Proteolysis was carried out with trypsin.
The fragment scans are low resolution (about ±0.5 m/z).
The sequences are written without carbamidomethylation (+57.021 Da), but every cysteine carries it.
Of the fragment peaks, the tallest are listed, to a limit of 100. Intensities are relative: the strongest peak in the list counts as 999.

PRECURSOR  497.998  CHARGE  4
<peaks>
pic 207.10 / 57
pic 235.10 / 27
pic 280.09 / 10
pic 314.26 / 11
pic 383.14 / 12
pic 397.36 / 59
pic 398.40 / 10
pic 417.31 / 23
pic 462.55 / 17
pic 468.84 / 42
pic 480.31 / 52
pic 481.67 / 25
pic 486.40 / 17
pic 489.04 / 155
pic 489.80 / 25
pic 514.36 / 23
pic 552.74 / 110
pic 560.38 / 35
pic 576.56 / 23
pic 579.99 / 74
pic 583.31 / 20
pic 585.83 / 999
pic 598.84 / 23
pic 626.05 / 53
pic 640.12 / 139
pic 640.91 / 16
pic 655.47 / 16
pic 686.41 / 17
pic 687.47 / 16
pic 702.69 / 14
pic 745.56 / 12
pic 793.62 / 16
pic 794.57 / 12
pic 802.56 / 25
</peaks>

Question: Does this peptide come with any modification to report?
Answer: Yes. To be listed: a heavy SILAC label on K17.

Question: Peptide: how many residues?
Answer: 17 residues long.

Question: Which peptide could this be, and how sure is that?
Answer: AYVDHPQTHFPLNEQGK(+8) (0.99)

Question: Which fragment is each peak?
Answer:
m/z 585.83: y15+++
m/z 640.12: y16+++
m/z 552.74: y14+++
m/z 207.10: a2
m/z 235.10: b2
m/z 514.36: y13+++
m/z 598.84: b10++
m/z 583.31: y5

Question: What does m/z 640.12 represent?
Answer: m/z: 640.12 | Ion: y16+++ | Description: the last 16 residues (YVDHPQTHFPLNEQGK), charge 3+

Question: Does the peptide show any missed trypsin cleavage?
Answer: No site was missed.